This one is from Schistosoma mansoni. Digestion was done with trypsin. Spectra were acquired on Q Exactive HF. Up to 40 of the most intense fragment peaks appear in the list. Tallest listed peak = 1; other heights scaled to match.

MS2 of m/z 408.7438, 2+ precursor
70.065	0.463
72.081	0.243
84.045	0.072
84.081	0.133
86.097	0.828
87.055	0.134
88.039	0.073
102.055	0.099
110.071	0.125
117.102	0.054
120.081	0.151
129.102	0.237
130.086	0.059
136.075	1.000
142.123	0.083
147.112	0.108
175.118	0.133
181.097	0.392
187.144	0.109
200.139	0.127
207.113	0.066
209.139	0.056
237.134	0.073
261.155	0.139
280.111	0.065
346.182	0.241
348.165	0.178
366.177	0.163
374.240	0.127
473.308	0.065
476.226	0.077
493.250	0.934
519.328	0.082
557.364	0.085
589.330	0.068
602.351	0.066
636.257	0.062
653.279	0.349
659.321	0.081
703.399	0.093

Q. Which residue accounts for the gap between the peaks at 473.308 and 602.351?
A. The distance between the peaks is 129.043, which fits the residue mass of glutamate (E), 129.043.

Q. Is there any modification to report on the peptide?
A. Negative.

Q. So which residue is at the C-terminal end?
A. K (lysine).

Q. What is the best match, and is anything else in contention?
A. LTEVLNK, 99%

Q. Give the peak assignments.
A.
mz,ion
72.081,immonium V
84.045,immonium E-H2O
84.081,immonium K-NH3
86.097,immonium L/I
87.055,immonium N
102.055,immonium E
129.102,y1-H2O
130.086,y1-NH3
147.112,y1
187.144,a2
261.155,y2
374.240,y3
473.308,y4
602.351,y5
703.399,y6